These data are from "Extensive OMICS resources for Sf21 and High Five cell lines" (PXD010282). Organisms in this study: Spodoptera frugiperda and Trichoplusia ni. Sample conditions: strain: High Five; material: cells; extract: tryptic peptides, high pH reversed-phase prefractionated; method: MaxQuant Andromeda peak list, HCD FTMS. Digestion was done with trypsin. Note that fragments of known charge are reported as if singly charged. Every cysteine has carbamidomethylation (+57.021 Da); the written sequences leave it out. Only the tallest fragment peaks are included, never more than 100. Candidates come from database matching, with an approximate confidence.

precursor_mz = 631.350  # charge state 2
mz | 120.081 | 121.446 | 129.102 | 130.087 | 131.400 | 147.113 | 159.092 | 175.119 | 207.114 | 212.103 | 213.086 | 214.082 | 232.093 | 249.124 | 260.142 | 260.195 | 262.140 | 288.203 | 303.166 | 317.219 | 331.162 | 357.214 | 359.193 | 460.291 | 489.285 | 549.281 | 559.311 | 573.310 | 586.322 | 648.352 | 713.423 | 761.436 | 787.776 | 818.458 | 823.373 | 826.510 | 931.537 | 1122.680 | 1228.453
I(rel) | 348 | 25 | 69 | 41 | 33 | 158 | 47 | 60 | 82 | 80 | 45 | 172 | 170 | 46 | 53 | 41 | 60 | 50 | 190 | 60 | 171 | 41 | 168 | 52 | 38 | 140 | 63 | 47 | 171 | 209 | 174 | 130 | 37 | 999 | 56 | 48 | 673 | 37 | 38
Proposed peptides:
- SSGVLGLVTCLR [high, 99%]
Modified residues: only the fixed ones | Elemental formula: C53H96N16O17S | Explained intensity: 62% | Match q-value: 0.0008 | From protein: Fatty acid synthase (LOC113498344, A0A7E5W0P0) | Taxon: Trichoplusia ni | Observed mass: 1260.685 Da | Specificity: one end was not made by the enzyme
Assignments: y1 175.12, b3-18 214.08, b3 232.09, y2 288.20, a4 303.17, b4 331.16, int. SGVL 357.21, y4 549.28, y5 648.35, b8 713.42, y6 761.44, y7 818.46, y8 931.54